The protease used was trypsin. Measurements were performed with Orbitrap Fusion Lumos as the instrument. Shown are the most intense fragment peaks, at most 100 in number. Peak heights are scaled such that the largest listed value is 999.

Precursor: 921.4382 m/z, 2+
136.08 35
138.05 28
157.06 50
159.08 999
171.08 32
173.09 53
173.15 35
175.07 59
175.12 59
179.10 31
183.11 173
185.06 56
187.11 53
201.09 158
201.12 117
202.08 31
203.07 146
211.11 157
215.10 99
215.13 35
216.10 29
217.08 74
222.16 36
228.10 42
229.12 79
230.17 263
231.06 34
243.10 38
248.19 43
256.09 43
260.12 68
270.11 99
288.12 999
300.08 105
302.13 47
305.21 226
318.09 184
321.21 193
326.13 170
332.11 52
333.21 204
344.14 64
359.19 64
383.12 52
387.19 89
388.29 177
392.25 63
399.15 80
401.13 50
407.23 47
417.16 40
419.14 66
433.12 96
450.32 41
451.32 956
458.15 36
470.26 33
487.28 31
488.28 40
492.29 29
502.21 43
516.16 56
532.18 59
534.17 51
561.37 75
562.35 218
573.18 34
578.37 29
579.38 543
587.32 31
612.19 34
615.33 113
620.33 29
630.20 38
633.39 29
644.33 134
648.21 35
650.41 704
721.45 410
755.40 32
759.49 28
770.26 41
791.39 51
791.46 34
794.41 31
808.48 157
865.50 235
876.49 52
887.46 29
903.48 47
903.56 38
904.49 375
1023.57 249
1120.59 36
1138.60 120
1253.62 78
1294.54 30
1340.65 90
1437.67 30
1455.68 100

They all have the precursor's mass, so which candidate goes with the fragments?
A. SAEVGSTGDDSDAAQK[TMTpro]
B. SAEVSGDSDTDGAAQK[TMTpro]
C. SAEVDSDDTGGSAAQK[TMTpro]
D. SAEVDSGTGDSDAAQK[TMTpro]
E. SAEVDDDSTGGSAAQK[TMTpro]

Candidate C: SAEVDSDDTGGSAAQK[TMTpro]. Matched b and y fragment ions: 8 for A, 8 for B, 15 for C, 11 for D and 13 for E.

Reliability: 99%
Peaks accounted for:
b2 159.08
internal AE-CO 173.09
internal DS-CO 175.07
internal DS-H2O 185.06
internal VD-CO 187.11
internal AE 201.09
internal EV-CO 201.12
internal GGS 202.08
internal DS 203.07
internal EV-H2O 211.11
internal VD 215.10
internal TGG 216.10
internal DT 217.08
internal EV 229.12
internal DD 231.06
a3 260.12
b3-H2O 270.11
b3 288.12
internal DSD-H2O 300.08
internal VDS 302.13
whole tag 305.21
internal DSD 318.09
internal EVD-H2O 326.13
internal DDT 332.11
internal EVD 344.14
a4 359.19
b4 387.19
internal VDSD 417.16
internal SDDT 419.14
internal DSDD 433.12
y1 451.32
b5 502.21
y2-H2O 561.37
y2-NH3 562.35
y2 579.38
y3-NH3 633.39
y3 650.41
y4 721.45
y5-NH3 791.46
y5 808.48
y6 865.50
y8 1023.57
y9-H2O 1120.59
y9 1138.60
y10 1253.62
y11 1340.65
y12-H2O 1437.67
y12 1455.68